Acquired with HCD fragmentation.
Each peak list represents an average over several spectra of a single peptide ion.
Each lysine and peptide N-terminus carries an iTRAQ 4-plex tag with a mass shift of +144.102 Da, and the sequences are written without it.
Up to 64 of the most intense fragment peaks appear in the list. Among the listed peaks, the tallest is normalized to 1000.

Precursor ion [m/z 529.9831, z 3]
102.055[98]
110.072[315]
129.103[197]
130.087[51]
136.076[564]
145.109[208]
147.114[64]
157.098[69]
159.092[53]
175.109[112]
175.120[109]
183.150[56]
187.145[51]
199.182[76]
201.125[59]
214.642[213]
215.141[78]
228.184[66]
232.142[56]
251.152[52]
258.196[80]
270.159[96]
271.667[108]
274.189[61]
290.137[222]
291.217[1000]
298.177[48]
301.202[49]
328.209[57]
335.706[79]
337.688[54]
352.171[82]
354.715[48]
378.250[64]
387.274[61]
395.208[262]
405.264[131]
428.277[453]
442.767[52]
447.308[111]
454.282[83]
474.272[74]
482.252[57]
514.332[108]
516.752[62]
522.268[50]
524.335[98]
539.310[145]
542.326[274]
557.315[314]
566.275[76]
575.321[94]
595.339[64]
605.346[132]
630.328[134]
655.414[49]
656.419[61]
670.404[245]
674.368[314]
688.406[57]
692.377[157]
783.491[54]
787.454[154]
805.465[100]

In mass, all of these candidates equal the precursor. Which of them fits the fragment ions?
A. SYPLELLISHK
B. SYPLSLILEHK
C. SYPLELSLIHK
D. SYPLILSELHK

Answer: B
The counts of b and y ions that match are 6 for A, 12 for B, 6 for C and 8 for D.

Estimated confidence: 99%
Marked peaks: 291.217 (y1) | 136.076 (imm. Y) | 428.277 (y2) | 110.072 (imm. H) | 557.315 (y3) | 674.368 (b5-H2O) | 395.208 (b2) | 670.404 (y4) | 214.642 (y2 2+) | 145.109 (whole tag) | 692.377 (b5) | 787.454 (b6-H2O) | 539.310 (y3-H2O) | 605.346 (b4) | 805.465 (b6) | 102.055 (imm. E) | 270.159 (y3-H2O 2+) | 335.706 (y4 2+) | 215.141 (y2 2+ 13C) | 274.189 (y1-NH3) | 201.125 (int. LS) | 232.142 (b1) | 783.491 (y5) | 298.177 (int. PLS)